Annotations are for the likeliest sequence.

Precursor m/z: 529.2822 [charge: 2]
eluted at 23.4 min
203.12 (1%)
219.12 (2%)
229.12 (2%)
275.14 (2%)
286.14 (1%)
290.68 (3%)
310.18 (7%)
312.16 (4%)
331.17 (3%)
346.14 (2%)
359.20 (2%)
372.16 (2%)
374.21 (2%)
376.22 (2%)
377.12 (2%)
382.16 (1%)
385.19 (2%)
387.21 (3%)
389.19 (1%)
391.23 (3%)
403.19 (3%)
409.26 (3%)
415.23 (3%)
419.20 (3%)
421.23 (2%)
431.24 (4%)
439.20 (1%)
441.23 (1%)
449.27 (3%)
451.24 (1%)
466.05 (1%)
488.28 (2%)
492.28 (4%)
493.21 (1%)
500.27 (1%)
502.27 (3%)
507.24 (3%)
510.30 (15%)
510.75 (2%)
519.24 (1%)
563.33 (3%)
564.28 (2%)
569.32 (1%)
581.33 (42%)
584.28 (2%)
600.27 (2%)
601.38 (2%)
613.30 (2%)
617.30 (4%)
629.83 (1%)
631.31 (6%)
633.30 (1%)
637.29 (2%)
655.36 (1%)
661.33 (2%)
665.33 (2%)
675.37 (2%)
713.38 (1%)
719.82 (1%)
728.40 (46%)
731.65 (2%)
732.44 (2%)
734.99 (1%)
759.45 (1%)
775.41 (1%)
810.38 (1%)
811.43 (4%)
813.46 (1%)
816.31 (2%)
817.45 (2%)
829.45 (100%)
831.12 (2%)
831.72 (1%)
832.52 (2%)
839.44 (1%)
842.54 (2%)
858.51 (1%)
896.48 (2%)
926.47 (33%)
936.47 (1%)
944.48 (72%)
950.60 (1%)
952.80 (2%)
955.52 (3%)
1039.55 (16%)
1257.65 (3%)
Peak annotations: 310.18 (y2+ +YK), 510.30 (y4+ +TV), 581.33 (y5+ +A), 728.40 (y6+ +F), 829.45 (y7+ +T), 415.23 (y7++), 944.48 (y8+ +D), 229.12 (b2+ +LD), 492.28 (y4-H2O+), 811.43 (y7-H2O+), 926.47 (y8-H2O+), 312.16 (b3-H2O+), 631.31 (b6-H2O+)
Candidate peptides:
* LDTFATVYK (confidence 99%)
Mods: none; Calculated monoisotopic mass: 1056.5492 Da; Mass error: +0.6 ppm; Bonds covered: 6 of 8; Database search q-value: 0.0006; From protein: 40S ribosomal protein S7 (AM587_10006718, W2G5W2); Organism: Phytophthora nicotianae; Neutral mass: 1056.550 Da

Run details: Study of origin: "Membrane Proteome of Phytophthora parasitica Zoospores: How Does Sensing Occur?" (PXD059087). Sampled organism(s): Phytophthora nicotianae. Recorded for this sample: material: zoospore flagella membrane fraction; time: zoospore stage; medium: V8 liquid medium, then 2% water agar for 7 days, zoospores released in water; extract: membrane-enriched (Mem-PER), SDS-PAGE gel band in-gel tryptic digest. The digesting enzyme was trypsin. For these measurements the instrument was timsTOF Pro.